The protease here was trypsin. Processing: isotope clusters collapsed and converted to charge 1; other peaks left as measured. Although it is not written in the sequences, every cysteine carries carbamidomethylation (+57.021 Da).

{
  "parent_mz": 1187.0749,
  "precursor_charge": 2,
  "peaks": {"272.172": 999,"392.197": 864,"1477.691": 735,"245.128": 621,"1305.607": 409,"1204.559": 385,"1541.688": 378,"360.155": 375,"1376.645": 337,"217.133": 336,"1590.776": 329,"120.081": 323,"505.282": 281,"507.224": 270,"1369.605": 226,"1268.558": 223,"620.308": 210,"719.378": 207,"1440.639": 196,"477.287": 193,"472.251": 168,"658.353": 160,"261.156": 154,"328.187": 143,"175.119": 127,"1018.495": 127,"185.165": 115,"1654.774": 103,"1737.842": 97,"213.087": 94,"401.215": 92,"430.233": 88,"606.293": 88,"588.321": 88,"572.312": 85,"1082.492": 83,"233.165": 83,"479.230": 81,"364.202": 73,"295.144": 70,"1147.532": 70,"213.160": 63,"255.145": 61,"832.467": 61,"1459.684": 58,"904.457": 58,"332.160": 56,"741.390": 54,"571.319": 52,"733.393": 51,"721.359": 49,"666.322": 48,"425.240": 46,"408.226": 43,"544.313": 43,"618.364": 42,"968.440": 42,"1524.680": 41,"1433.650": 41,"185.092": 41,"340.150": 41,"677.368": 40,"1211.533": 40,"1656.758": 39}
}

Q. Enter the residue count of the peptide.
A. Residues: 21.

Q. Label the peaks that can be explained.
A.
m/z 120.081: imm F
m/z 175.119: y1
m/z 185.165: a2
m/z 213.160: b2
m/z 255.145: y2-NH3
m/z 272.172: y2
m/z 328.187: b3
m/z 360.155: internal DPF
m/z 392.197: internal PFF
m/z 401.215: y3
m/z 408.226: internal FFI
m/z 425.240: b4
m/z 472.251: y4
m/z 505.282: internal PFFI
m/z 507.224: internal DPFF
m/z 544.313: a5
m/z 571.319: y5
m/z 572.312: b5
m/z 658.353: y6
m/z 677.368: internal PFFITA
m/z 719.378: b6
m/z 741.390: y7-CH4SO
m/z 832.467: b7
m/z 904.457: y8-CH4SO
m/z 1018.495: y9-CH4SO
m/z 1082.492: y9
m/z 1147.532: y10-CH4SO
m/z 1204.559: y11-CH4SO
m/z 1211.533: y10
m/z 1268.558: y11
m/z 1305.607: y12-CH4SO
m/z 1369.605: y12
m/z 1376.645: y13-CH4SO
m/z 1440.639: y13
m/z 1477.691: y14-CH4SO
m/z 1541.688: y14
m/z 1590.776: y15-CH4SO
m/z 1654.774: y15
m/z 1737.842: y16-CH4SO

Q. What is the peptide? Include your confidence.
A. IVDPFFITATGENYM[+15.9949]SVAEPR - 0.99